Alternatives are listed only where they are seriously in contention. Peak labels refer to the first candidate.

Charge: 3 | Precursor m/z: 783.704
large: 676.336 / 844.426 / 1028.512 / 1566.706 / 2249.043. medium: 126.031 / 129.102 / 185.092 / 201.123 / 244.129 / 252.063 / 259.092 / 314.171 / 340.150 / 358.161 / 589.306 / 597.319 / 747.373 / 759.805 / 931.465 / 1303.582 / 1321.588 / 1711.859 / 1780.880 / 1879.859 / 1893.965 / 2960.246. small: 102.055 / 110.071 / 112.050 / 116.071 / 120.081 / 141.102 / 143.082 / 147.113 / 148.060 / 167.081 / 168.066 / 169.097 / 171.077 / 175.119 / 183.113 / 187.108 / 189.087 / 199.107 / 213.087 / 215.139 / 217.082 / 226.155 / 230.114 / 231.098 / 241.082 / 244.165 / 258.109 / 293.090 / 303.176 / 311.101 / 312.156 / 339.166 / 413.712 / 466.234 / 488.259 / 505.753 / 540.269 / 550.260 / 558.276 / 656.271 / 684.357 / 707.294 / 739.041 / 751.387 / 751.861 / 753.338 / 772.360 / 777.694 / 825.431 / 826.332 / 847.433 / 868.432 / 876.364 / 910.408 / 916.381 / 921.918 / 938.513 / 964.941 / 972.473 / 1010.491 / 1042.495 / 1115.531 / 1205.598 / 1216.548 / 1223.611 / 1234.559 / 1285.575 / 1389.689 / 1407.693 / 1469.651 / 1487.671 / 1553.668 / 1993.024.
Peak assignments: 102.055 a1, 141.102 internal-PA-CO, 167.081 internal-SP-H2O, 169.097 internal-PA, 171.077 internal-ST-H2O, 175.119 y1, 185.092 internal-SP, 189.087 internal-ST, 217.082 internal-ES, 231.098 a2, 241.082 b2-H2O, 259.092 b2, 303.176 y2, 340.150 b3-H2O, 358.161 b3, 413.712 y8-H2O^2+, 466.234 y9^2+, 488.259 y4, 505.753 y10-H2O^2+, 540.269 b5-H3PO4, 558.276 y11^2+, 589.306 y5, 676.336 y6, 684.357 internal-PLKEES, 747.373 y7, 753.338 b13^2+, 777.694 precursor-H2O^3+, 844.426 y8, 847.433 y16-H2O^2+, 931.465 y9, 1028.512 y10, 1216.548 b10-H2O, 1223.611 b11-H3PO4, 1234.559 b10, 1303.582 b11-H2O, 1321.588 b11, 1407.693 b13-H3PO4, 1487.671 b13-H2O, 1711.859 y16, 1780.880 y17-H3PO4, 1893.965 y18-H3PO4, 1993.024 y19-H3PO4
Leading candidate: EEVLS(+79.97)PLKEESPSPASTANQR 99%
Matched intensity: 57%
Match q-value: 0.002
Measured neutral mass: 2348.090 Da
Order not fixed by the main ion series: L4-S5, P6-E10, A18-N19

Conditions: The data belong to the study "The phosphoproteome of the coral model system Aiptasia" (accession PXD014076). Sample organism: Exaiptasia diaphana. Sample details: material: whole anemones; extract: TiO2 phosphopeptide enrichment after high pH fractionation. Protein digestion was performed with trypsin. Charge deconvolution was applied to those fragments whose charge was readable.